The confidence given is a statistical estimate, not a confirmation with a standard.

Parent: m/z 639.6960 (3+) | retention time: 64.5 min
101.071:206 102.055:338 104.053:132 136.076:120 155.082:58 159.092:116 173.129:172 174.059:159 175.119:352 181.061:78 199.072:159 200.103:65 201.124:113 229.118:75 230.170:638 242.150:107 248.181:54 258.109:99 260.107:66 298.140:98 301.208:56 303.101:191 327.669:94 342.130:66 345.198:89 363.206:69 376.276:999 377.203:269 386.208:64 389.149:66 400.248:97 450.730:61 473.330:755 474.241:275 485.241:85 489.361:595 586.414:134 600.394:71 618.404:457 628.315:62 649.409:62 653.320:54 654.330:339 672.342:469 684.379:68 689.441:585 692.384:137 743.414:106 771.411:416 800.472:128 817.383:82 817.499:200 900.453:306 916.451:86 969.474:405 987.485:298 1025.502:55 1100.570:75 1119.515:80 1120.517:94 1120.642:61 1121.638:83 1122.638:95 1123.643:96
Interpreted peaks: 376.276 = y1 +K(+229.16), 489.361 = y2 +I, 618.404 = y3 +E, 689.441 = y4 +A, 817.499 = y5 +Q, 345.198 = b1 +(+229.16)-D, 474.241 = b2 +E, 672.342 = b4 +PT, 771.411 = b5 +V, 900.453 = b6 +E, 987.485 = b7 +S, 1100.570 = b8 +L, 600.394 = y3-H2O, 800.472 = y5-NH3, 400.248 = y5-H2O 2+, 654.330 = b4-H2O, 969.474 = b7-H2O, 743.414 = a5, 173.129 = internal TV-CO, 200.103 = internal QA, 201.124 = internal TV, 229.118 = internal VE, 242.150 = internal LQ, 101.071 = imm(Q), 102.055 = imm(E), 230.170 = intact tag
Putative peptide: (+229.16)-DEPTVESLQAEIK(+229.16)
Confidence: 90%
Modifications: a TMT 6/10/11-plex tag on the N-terminus and a TMT 6/10/11-plex tag on K13
Molecular formula: C78[13C]8H143N17[15N]2O29
Monoisotopic mass: 1916.0508 Da
Precursor error: +8.0 ppm
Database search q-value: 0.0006
Protein: Osteoclast-stimulating factor 1 (sh3d21, A0A669F5W7)
Location: 473-485
Species: Oreochromis niloticus
Residues whose order the peaks leave open: P3-T4

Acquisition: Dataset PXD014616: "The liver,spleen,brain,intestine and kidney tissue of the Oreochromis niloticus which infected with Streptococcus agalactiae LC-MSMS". The sample originates from Oreochromis niloticus niloticus. Protein cleavage by trypsin. The instrument was Q Exactive, and the fragmentation method was HCD.